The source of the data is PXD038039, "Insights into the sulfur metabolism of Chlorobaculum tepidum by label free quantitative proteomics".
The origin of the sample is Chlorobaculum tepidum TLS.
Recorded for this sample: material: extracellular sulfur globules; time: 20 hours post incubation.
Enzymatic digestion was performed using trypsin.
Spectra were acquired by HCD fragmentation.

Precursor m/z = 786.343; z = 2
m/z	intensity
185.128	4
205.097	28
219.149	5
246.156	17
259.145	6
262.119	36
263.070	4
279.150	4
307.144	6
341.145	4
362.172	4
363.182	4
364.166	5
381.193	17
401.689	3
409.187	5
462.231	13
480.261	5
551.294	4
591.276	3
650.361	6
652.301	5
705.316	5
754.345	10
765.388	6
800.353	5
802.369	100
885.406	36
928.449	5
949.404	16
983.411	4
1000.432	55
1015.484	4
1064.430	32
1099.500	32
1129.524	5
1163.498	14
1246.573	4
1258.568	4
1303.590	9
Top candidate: GFGFVDM[Oxidation]PNESEAR
Assignment confidence: confident, 99%
Close rivals: -
Calculated mass: 1570.6722 Da
Share of listed intensity explained: 84%
Cleavages seen: 10 of 13
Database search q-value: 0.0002
Protein match: RNA-binding protein (CT0132, Q8KG36)
Species: Chlorobaculum tepidum
Assignments: 246.156 = y2, 462.231 = y4, 591.276 = y5, 705.316 = y6, 802.369 = y7, 401.689 = y7(2+), 949.404 = y8, 1064.430 = y9, 1163.498 = y10, 205.097 = b2, 262.119 = b3, 409.187 = b4, 885.406 = y8-64, 1000.432 = y9-64, 1099.500 = y10-64, 1246.573 = y11-64, 1303.590 = y12-64, 381.193 = a4, 754.345 = p-64(2+), 263.070 = int(DM[Oxidation]), 341.145 = int(PNE), 362.172 = int(FVD)
Probably mixed in: AIEENSYDVFTQR, 2+, precursor 786.37. Ions: 185.128 = b2, 551.294 = y4, 650.361 = y5, 765.388 = y6, 928.449 = y7, 1015.484 = y8, 1129.524 = y9, 1258.568 = y10